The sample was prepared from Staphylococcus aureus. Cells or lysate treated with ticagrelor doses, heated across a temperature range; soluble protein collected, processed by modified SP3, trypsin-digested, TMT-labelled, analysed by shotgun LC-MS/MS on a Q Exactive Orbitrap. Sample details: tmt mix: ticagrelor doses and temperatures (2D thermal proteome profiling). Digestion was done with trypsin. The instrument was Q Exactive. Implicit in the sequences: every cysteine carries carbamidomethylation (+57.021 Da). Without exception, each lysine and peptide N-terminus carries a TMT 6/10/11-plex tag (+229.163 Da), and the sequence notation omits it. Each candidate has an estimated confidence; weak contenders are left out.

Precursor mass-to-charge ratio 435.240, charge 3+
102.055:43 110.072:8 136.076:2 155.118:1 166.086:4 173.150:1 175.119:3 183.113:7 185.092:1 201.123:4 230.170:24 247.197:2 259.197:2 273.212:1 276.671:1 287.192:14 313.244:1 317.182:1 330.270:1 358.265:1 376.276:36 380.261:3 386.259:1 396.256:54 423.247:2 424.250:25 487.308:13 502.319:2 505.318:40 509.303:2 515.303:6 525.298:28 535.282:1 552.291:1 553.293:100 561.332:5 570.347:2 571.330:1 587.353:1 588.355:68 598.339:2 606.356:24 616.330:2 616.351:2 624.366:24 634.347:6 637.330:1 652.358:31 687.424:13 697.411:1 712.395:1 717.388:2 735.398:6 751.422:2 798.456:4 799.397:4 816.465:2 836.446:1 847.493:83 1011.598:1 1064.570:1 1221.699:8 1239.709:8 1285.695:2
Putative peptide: GHEVM[Oxidation]EK 0.99
Calculated monoisotopic mass: 1302.7008 Da; Matched intensity: 73%; Cleavages seen: 6 of 6; Taxon: Staphylococcus aureus; Observed mass: 1302.698 Da; Order not fixed by the main ion series: none
Marked peaks: b3 = 553.293, y3-CH4SO = 588.355, a2 = 396.256, imm E = 102.055, y2 = 505.318, y1 = 376.276, b4 = 652.358, a3 = 525.298, b2 = 424.250, tag ion = 230.170, a4 = 624.366, b1 = 287.192, y4-CH4SO = 687.424, y2-H2O = 487.308, imm H = 110.072, b5-CH4SO = 735.398, b4-H2O = 634.347, b5 = 799.397, a1 = 259.197, y5-CH4SO = 816.465, y4 = 751.422, b3-H2O = 535.282, y1-H2O = 358.265